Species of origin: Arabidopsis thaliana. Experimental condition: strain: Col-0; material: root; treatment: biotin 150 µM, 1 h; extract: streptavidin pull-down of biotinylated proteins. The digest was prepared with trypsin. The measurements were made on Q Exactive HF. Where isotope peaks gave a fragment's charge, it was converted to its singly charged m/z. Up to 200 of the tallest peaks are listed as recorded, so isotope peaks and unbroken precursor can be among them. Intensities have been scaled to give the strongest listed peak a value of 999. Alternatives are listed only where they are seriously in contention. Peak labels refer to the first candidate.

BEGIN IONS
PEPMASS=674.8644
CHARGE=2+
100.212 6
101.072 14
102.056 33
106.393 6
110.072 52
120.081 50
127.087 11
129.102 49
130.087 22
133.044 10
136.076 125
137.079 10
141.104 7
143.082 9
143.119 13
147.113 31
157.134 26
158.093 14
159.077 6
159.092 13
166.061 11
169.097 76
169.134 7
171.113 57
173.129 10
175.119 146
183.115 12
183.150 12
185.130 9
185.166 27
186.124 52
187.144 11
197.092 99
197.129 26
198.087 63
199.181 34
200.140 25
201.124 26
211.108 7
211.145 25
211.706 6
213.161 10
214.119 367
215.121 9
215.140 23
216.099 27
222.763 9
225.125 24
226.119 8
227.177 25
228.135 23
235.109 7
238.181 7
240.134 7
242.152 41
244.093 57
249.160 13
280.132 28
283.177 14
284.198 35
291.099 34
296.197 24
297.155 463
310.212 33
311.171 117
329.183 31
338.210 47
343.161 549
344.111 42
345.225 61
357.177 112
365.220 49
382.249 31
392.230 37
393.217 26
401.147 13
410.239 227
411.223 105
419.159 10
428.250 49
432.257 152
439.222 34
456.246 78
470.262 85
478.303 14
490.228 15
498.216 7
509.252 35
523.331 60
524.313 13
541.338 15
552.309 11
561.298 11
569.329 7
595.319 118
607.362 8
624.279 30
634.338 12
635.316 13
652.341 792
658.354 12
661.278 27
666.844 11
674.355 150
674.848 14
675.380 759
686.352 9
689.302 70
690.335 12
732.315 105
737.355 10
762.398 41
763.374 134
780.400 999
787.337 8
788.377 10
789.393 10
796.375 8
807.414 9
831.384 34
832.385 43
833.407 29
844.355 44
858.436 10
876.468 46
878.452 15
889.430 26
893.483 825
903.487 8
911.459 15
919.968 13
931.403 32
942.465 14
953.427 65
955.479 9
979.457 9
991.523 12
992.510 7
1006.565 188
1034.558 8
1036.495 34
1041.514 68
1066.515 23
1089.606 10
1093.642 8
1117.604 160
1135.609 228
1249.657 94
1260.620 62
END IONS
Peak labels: 780.400 y7+, 893.483 y8+, 652.341 y6+, 343.161 b3+, 214.119 b2+, 1135.609 y10+, 1006.565 y9+, 1117.604 y10-H2O+, 432.257 y4+, 175.119 y1+, 763.374 y7-NH3+, 136.076 imm. Y, 595.319 y5+, 357.177 NT(fo)L internal, 197.092 b2-NH3+, 1249.657 y11+, 470.262 NT(fo)LL internal, 456.246 b4+, 345.225 y3+, 244.093 NT(fo) internal, 171.113 GI internal, 186.124 a2+, 428.250 a4+, 242.152 LQ internal, 439.222 b4-NH3+, 199.181 LL-CO internal, 216.099 NT(fo)-CO internal, 227.177 LL internal, 541.338 a5+, 101.072 imm. Q, 158.093 y1-NH3+, 143.119 GI-CO internal, 635.316 y6-NH3+, 137.079 imm. Y M+1, 215.121 b2+ M+1, 569.329 b5+
Peptide call: VNT(fo)LLQGYSGIR
Conf.: 0.90
Runners-up: none
Modifications: formylation on T3
Chemical formula: C59H97N17O19
Monoisotopic mass: 1347.7147 Da
Precursor neutral mass: 1347.714 Da